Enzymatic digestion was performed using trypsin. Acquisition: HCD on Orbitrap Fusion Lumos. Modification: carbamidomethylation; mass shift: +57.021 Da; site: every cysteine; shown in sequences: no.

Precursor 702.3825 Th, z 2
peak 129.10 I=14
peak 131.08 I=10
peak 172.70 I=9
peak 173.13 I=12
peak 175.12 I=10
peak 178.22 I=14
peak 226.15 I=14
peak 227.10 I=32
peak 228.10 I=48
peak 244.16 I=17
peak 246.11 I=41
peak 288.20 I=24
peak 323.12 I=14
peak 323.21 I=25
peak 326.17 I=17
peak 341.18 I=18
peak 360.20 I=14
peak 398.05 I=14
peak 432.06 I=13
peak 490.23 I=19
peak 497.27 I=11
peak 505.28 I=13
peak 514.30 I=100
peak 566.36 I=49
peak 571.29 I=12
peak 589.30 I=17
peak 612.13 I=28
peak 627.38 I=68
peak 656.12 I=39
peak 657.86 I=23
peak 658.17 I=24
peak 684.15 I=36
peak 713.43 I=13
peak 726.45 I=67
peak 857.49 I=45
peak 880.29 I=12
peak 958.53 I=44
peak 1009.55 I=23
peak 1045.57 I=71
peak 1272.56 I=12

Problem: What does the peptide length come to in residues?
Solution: It contains 13 residues.

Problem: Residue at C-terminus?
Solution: The residue is arginine (R).

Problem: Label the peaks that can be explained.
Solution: a2 131.08 | y1 175.12 | internal PE 227.10 | b3-H2O 228.10 | b3 246.11 | y2 288.20 | b4-H2O 341.18 | y4-NH3 497.27 | y4 514.30 | y5 627.38 | y6 726.45 | y7 857.49 | y8 958.53 | y9 1045.57

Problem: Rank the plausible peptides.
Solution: SASLSTMVLPELR
Reliability: very high, 99%

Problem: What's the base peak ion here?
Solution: m/z: 514.30 | Ion: y4 | Description: the last 4 residues (PELR), charge 1+

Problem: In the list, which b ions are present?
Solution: b3.

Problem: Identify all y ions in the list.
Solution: y1, y2, y4, y5, y6, y7, y8 and y9.